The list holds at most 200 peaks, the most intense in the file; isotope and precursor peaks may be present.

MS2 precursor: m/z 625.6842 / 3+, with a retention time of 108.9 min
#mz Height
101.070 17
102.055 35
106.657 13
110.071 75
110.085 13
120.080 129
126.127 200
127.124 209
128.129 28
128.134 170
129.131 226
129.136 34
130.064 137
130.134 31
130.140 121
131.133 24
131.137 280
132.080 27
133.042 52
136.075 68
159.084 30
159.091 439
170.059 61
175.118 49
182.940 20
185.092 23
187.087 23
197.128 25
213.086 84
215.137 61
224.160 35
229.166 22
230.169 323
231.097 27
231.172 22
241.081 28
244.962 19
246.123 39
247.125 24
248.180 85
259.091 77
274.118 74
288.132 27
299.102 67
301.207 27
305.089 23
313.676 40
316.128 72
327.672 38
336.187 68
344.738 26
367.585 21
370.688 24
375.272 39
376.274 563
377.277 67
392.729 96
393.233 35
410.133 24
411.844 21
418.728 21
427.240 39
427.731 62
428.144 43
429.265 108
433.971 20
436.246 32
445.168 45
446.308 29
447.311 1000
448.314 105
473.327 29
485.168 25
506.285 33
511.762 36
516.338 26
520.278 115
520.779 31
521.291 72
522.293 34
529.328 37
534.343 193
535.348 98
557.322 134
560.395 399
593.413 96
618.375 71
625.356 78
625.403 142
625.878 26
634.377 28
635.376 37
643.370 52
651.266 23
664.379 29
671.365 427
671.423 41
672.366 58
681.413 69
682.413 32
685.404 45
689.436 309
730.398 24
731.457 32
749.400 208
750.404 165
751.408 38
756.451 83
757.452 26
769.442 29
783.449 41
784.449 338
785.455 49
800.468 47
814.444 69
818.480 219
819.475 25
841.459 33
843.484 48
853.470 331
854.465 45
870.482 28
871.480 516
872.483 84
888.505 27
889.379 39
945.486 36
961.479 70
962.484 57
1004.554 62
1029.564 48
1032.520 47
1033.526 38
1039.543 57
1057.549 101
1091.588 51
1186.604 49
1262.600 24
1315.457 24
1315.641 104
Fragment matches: imm(Q) 101.070; imm(E) 102.055; reporter 126.127; reporter 127.124; reporter 128.129; reporter 128.134; reporter 129.131; reporter 129.136; reporter 130.134; reporter 130.140; reporter 131.133; reporter 131.137; imm(W) 159.091; y2^2+ 224.160; intact tag 230.169; EE-CO internal 231.097; intact tag isotope 231.172; EE-H2O internal 241.081; SW-CO internal 246.123; EE internal 259.091; SW internal 274.118; WE-CO internal 288.132; b1 301.207; WE internal 316.128; y1 376.274; y1 isotope 377.277; b2 429.265; WEE internal 445.168; y2 447.311; y2 isotope 448.314; a3 529.328; b3 557.322; y3 560.395; a4 643.370; b4 671.365; y4-H2O 671.423; b4 isotope 672.366; y4 689.436; a5 756.451; a5 isotope 757.452; b5 784.449; b5 isotope 785.455; y5-H2O 800.468; y5 818.480; a6 843.484; b6-H2O 853.470; b6 871.480; b6 isotope 872.483; y6 1004.554; a7 1029.564; b7-H2O 1039.543; b7 1057.549; y7 1091.588; b8 1186.604; b9 1315.641
Proposed peptide: [TMT6plex]-AQQNLSWEEIAK[TMT6plex]
Match confidence: very strong, 99%
PTMs: a TMT 6/10/11-plex tag on the N-terminus and a TMT 6/10/11-plex tag on K12
Chemical formula: C78[13C]8H137N19[15N]2O25
Theoretical neutral mass: 1874.0304 Da
Share of listed intensity explained: 66%
Cleavages seen: 11 of 11
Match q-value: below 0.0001
Protein match: 2-methoxy-6-polyprenyl-1,4-benzoquinol methylase, mitochondrial (COQ5, A0ABI8A2C8)
Location: 157-168
Measured neutral mass: 1874.031 Da
Residues whose order the peaks leave open: none
Likely co-fragmented peptide: [TMT6plex]-YQIDPDAC[Carbamidomethyl]FSAK[TMT6plex] (3+, m/z 624.99): b2 521.291; y3 534.343; b3 634.377; y4 681.413; b4 749.400; b6 961.479; b7 1032.520

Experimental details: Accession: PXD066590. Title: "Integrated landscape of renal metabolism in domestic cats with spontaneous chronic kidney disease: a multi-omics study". The sample was obtained from Felis catus. Tissue bead-beaten in RIPA, spiked with beta-lactoglobulin, reduced, alkylated, acetone precipitated, trypsin/Lys-C digested, TMT 6-plex labelled, pooled, RP and SCX cleaned; nanoLC-MS/MS on Orbitrap Fusion Lumos, three injections per TMT set. Conditions of this sample: material: kidney cortex. The protease here was trypsin. Source instrument: Orbitrap Fusion Lumos.